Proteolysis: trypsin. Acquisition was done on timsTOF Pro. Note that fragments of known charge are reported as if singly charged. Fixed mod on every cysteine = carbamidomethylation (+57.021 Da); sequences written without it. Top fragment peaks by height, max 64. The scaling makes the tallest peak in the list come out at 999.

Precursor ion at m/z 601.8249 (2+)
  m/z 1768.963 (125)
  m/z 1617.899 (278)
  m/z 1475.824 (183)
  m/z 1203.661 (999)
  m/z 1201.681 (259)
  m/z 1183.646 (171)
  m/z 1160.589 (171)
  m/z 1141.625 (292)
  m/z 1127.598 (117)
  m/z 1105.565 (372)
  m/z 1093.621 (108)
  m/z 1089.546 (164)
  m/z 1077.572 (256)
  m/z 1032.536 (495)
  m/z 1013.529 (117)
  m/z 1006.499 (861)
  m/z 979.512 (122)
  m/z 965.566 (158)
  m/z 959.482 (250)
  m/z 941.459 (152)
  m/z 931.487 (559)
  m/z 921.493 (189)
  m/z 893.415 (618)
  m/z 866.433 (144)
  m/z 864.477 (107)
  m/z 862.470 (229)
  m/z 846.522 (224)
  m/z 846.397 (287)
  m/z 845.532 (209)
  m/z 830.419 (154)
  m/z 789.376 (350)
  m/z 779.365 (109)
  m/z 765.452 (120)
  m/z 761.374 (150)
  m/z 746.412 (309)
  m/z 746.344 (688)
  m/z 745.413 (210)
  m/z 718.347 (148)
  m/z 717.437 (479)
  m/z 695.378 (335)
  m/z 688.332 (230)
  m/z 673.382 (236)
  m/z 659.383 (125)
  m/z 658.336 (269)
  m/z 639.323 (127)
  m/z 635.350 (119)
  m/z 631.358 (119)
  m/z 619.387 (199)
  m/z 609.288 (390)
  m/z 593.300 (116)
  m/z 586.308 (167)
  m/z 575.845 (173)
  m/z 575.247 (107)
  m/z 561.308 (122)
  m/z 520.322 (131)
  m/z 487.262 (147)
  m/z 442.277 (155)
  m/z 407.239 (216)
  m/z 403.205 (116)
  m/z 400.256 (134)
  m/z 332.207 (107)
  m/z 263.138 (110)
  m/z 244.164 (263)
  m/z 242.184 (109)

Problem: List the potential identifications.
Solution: AVTWGGHHIPK, 99%

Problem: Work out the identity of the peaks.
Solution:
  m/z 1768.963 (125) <?>
  m/z 1617.899 (278) <?>
  m/z 1475.824 (183) <?>
  m/z 1203.661 (999) <?>
  m/z 1201.681 (259) <?>
  m/z 1183.646 (171) <?>
  m/z 1160.589 (171) <?>
  m/z 1141.625 (292) <?>
  m/z 1127.598 (117) <?>
  m/z 1105.565 (372) <?>
  m/z 1093.621 (108) <?>
  m/z 1089.546 (164) <?>
  m/z 1077.572 (256) <?>
  m/z 1032.536 (495) <y9>
  m/z 1013.529 (117) <?>
  m/z 1006.499 (861) <?>
  m/z 979.512 (122) <?>
  m/z 965.566 (158) <?>
  m/z 959.482 (250) <b9>
  m/z 941.459 (152) <b9-H2O>
  m/z 931.487 (559) <y8>
  m/z 921.493 (189) <?>
  m/z 893.415 (618) <?>
  m/z 866.433 (144) <?>
  m/z 864.477 (107) <?>
  m/z 862.470 (229) <?>
  m/z 846.522 (224) <?>
  m/z 846.397 (287) <b8>
  m/z 845.532 (209) <?>
  m/z 830.419 (154) <?>
  m/z 789.376 (350) <?>
  m/z 779.365 (109) <?>
  m/z 765.452 (120) <?>
  m/z 761.374 (150) <?>
  m/z 746.412 (309) <?>
  m/z 746.344 (688) <?>
  m/z 745.413 (210) <y7>
  m/z 718.347 (148) <?>
  m/z 717.437 (479) <?>
  m/z 695.378 (335) <?>
  m/z 688.332 (230) <?>
  m/z 673.382 (236) <?>
  m/z 659.383 (125) <?>
  m/z 658.336 (269) <?>
  m/z 639.323 (127) <?>
  m/z 635.350 (119) <?>
  m/z 631.358 (119) <y5>
  m/z 619.387 (199) <?>
  m/z 609.288 (390) <?>
  m/z 593.300 (116) <?>
  m/z 586.308 (167) <?>
  m/z 575.845 (173) <?>
  m/z 575.247 (107) <?>
  m/z 561.308 (122) <?>
  m/z 520.322 (131) <?>
  m/z 487.262 (147) <?>
  m/z 442.277 (155) <?>
  m/z 407.239 (216) <?>
  m/z 403.205 (116) <?>
  m/z 400.256 (134) <?>
  m/z 332.207 (107) <?>
  m/z 263.138 (110) <?>
  m/z 244.164 (263) <y2>
  m/z 242.184 (109) <?>